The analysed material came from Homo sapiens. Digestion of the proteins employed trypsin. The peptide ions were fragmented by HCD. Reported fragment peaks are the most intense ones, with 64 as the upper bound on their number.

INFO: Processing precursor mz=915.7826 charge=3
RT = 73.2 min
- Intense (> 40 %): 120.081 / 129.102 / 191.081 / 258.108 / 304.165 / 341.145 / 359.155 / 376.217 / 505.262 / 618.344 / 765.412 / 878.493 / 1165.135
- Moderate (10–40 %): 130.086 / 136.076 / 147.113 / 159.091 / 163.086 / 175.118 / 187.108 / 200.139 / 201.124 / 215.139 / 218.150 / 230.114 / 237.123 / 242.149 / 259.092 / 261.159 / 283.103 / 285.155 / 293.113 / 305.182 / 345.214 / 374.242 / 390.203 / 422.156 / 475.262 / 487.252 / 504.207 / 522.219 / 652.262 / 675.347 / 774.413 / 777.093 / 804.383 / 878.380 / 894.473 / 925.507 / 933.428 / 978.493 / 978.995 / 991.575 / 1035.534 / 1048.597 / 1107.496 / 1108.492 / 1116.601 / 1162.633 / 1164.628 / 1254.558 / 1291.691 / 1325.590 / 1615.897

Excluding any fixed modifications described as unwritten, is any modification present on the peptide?
Yes. Mods: carbamylation on the N-terminus.

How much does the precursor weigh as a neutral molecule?
Applying (m/z − 1.00728) × 3 yields 2744.326 Da.

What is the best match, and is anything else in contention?
(+43.01)-DVTYEEAKQFAEENGLLFLEASAK
ID confidence: 99%

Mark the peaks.
341.145	b3-H2O+
765.412	y7+
878.493	y8+
258.108	b2+
359.155	b3+
120.081	imm. F
129.102	y1-H2O+
618.344	y6+
376.217	y4+
505.262	y5+
504.207	b4-H2O+
147.113	y1+
136.076	imm. Y
305.182	y3+
261.159	int. LF
422.156	int. YEE
1108.492	b9+ iso1
218.150	y2+
1162.633	y11+
130.086	y1-NH3+
522.219	b4+
1107.496	b9+
1048.597	y10+
200.139	y2-H2O+
390.203	int. FLE
201.124	y2-NH3+
285.155	int. NGL
1325.590	b11+
991.575	y9+
293.113	int. YE
259.092	int. EE
374.242	int. LLF
1254.558	b10+
230.114	a2+
487.252	y5-H2O+
1291.691	y12+
475.262	int. AKQF

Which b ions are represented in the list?
b2, b3, b4, b9, b10 and b11.

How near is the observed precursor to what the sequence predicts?
The calculated m/z comes out at 915.7800, for an error of +2.9 ppm.

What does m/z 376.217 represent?
You are looking at y4+ at m/z 376.217, which corresponds to the last 4 residues (ASAK), charge 1+.

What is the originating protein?
Ras-related protein Rab-14 (RAB14, P61106), residues 133 to 156.